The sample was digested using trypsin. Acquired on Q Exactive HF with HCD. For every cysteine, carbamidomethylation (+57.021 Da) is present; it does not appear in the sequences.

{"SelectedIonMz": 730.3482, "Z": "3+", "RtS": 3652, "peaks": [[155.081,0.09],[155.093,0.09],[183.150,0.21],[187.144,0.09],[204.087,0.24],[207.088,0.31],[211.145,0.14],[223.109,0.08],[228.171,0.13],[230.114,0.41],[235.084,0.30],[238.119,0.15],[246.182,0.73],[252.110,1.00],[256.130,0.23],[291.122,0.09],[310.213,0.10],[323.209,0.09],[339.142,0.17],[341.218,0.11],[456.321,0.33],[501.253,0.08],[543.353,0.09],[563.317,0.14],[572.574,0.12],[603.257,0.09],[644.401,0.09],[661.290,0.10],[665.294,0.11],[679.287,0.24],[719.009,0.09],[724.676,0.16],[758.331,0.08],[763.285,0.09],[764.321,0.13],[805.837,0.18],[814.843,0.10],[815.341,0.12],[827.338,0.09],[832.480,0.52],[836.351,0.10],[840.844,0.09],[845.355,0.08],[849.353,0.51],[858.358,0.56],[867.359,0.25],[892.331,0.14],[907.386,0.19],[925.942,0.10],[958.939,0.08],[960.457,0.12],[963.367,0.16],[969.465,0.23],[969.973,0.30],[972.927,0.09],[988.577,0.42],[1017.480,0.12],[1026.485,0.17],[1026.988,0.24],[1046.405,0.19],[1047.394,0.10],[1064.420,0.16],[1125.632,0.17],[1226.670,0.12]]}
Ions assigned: y2 +VK 246.182, y4 +PI 456.321, y5 +S 543.353, y6 +T 644.401, y8 +TS 832.480, y9 +K[+27.9949] 988.577, y10 +H 1125.632, y10++ 563.317, y11 +T 1226.670, y16++ 925.942, y17++ +S 969.465, y18++ +N 1026.485, b2 +HN 252.110, b3 +S 339.142, b5 +YT 603.257, b6 +C 763.285, b7 +E 892.331, b8 +A 963.367, b9 +T 1064.420, b11++ +HK[+27.9949] 679.287, b15++ 867.359, y2-H2O 228.171, y17-H2O++ 960.457, y18-H2O++ 1017.480, b2-NH3 235.084, b9-H2O 1046.405, b9-NH3 1047.394, b13-H2O++ 764.321, b14-H2O++ 814.843, b14-NH3++ 815.341, b15-H2O++ 858.358, b16-NH3++ 907.386, precursor-NH3+++ 724.676, PI-CO internal 183.150, PI internal 211.145, PIV internal 310.213, y17++ isotope 969.973, y18++ isotope 1026.988
Proposed sequence: HNSYTCEATHK[+27.9949]TSTSPIVK [90%]
Molecular formula: C92H145N27O33S | Monoisotopic mass: 2188.0219 Da | Precursor error: +0.4 ppm | Cleavages seen: 14 of 18 | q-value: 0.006 | Precursor neutral mass: 2188.023 Da